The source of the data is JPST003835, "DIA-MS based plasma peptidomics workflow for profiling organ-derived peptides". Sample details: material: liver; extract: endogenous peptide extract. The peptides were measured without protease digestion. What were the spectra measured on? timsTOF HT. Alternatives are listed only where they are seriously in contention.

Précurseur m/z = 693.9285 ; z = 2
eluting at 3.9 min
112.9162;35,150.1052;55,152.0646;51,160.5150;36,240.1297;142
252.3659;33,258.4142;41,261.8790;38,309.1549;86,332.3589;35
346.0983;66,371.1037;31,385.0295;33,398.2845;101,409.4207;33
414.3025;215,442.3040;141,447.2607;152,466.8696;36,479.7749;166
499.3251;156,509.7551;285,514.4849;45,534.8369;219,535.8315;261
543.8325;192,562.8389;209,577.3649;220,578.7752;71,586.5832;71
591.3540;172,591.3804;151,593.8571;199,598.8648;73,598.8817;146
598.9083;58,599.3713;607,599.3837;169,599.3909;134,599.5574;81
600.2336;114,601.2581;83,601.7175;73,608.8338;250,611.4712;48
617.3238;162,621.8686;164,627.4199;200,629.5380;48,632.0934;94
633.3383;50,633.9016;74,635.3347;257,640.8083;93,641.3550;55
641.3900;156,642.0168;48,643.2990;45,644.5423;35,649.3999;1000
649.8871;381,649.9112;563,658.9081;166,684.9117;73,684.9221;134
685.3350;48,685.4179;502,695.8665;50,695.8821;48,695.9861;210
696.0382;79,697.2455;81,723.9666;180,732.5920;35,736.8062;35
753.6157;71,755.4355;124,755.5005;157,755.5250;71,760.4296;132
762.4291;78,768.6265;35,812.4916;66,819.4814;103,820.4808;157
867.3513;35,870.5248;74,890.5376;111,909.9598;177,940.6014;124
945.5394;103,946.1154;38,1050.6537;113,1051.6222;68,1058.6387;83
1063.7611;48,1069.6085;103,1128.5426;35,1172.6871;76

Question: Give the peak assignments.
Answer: 442.3040 [b4], 447.2607 [y4], 499.3251 [b5], 534.8369 [b10++], 577.3649 [y11-H2O++], 598.8817 [b11++], 599.3837 [b11++ isotope], 627.4199 [b6], 649.3999 [b12++], 684.9221 [precursor-H2O++], 685.4179 [precursor-NH3++], 755.5250 [b7], 760.4296 [y7], 870.5248 [y8-H2O], 940.6014 [b9], 945.5394 [y9], 1050.6537 [b10-H2O], 1051.6222 [b10-NH3], 1058.6387 [y10]

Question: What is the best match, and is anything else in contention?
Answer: KSLIGKKGQQKTA
Estimated confidence: high, 99%

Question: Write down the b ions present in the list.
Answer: b4, b5, b6, b7, b9, b10, b11 and b12.